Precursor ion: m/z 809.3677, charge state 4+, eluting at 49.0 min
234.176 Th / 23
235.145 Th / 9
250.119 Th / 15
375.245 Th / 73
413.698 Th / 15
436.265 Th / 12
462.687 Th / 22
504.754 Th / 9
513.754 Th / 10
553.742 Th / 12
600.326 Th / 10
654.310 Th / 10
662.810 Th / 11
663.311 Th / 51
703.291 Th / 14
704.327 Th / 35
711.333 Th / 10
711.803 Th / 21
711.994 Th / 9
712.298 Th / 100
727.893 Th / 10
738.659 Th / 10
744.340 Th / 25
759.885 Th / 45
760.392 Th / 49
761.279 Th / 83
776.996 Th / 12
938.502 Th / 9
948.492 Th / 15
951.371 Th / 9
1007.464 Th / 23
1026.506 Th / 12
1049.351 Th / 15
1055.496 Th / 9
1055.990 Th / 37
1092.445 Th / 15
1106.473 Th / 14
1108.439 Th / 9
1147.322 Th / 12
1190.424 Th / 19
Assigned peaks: 1007.464 y18^2+, 1055.990 y19^2+, 704.327 y19^3+, 462.687 b7^2+, 413.698 b7-98^2+, 1026.506 b9-98, 1106.473 b9-18, 513.754 b9-98^2+, 553.742 b9-18^2+
Best candidate: R(+6.02)EQS(+79.97)HAEISPPAESGQAVEEC(+57.02)K(+4.03)EEGEEK(+4.03) (toss-up, 60%) / none of these (toss-up, 40%)

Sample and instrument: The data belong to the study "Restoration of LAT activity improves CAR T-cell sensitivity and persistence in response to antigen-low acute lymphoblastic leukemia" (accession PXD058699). The sample comes from Homo sapiens. The sample: strain: Jurkat (CD22BBz CAR clone) co-incubated with NALM6; material: cells; time: 15 min co-incubation; extract: phosphopeptides (TiO2 and Fe-NTA enrichment); fraction: high pH fraction 6. Proteolysis was carried out with trypsin. Fragmentation was carried out by HCD, with Q Exactive HF-X as the instrument.